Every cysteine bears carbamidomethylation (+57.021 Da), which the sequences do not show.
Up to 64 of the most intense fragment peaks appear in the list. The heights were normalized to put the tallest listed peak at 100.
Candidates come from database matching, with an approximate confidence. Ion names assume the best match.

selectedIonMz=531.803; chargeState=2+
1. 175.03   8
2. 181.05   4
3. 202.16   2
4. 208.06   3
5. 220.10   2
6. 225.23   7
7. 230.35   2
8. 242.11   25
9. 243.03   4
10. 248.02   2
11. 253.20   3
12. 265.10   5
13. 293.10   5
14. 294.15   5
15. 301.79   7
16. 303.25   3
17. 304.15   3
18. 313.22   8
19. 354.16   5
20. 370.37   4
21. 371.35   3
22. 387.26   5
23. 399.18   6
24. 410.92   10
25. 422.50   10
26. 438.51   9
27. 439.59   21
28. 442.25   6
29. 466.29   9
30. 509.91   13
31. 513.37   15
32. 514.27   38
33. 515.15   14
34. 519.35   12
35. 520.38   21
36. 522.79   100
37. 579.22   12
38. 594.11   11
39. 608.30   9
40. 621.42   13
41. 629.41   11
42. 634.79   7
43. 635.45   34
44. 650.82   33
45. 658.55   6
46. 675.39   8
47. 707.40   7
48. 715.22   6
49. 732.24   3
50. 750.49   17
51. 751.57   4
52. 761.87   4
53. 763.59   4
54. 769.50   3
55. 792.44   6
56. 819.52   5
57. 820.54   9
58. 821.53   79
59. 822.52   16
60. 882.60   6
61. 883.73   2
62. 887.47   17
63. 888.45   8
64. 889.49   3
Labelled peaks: 181.05 y1 +R(+6.02), 294.15 y2 +L, 422.50 y3 +Q, 621.42 y5 +AQ, 750.49 y6 +E, 821.53 y7 +A, 242.11 b2 +LQ, 313.22 b3 +A, 442.25 b4 +E, 513.37 b5 +A, 769.50 b7 +QQ, 882.60 b8 +L, 466.29 y8-18^2, 225.23 b2-17, 522.79 p-18^2, 822.52 y7 M+1, 883.73 b8 M+1
ID: LQAEAQQLR(+6.02) [0.99]
Monoisotopic mass: 1061.5925 Da
Explained intensity: 44%
Cleavages seen: 7 of 8
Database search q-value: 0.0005
From protein: Hsp90 co-chaperone Cdc37 (CDC37, Q16543)
Position in protein: 84-92
Observed mass: 1061.591 Da
Stretches of unproven order: L1-Q2

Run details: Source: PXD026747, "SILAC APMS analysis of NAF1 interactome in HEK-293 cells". The sample material stems from Homo sapiens. Sample details: strain: Flp-In T-REx 293; material: cells; time: 3 h induction. Cleavage enzyme: trypsin. Instrument = LTQ Orbitrap Elite. Expect fragment mass errors of up to 0.5 m/z.